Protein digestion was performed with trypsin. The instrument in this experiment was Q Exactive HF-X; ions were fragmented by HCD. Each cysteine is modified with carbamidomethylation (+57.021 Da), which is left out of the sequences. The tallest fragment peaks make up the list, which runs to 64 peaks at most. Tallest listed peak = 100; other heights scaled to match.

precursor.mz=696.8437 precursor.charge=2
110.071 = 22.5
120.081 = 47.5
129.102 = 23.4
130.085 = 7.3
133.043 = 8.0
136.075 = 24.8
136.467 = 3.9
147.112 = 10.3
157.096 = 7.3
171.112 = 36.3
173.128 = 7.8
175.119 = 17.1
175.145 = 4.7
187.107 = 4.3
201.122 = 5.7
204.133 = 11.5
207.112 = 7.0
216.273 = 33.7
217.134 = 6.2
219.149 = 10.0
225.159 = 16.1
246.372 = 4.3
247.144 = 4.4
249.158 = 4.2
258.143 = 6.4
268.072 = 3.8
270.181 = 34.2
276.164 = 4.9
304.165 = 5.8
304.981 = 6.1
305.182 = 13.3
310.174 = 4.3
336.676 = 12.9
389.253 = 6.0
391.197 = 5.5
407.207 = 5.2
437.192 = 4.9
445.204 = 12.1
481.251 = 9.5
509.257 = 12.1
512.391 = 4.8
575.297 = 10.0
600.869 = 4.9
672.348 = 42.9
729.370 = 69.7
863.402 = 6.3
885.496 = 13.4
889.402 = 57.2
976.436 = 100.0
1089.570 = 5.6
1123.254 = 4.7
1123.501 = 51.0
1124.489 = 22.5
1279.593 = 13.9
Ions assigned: 120.081 (imm. F) | 129.102 (int(GV-CO)) | 133.043 (imm. C(cam)) | 157.096 (int(GV)) | 171.112 (b2) | 175.119 (y1) | 219.149 (int(VF-CO)) | 247.144 (int(VF)) | 270.181 (b3) | 276.164 (y2) | 304.165 (int(GVF)) | 336.676 (y6++) | 391.197 (int(GVFS)) | 407.207 (y3) | 445.204 (y8++) | 575.297 (y5) | 672.348 (y6) | 729.370 (y7) | 889.402 (y8) | 976.436 (y9) | 1123.501 (y10) | 1279.593 (y12)
Peptide call: IGVFSCGPPAMTR (firm, 99%)
Formula: C60H97N17O17S2; Calculated mass: 1391.6690 Da; Precursor mass error: +2.8 ppm; Bonds covered: 11 of 12; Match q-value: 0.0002; Measured neutral mass: 1391.673 Da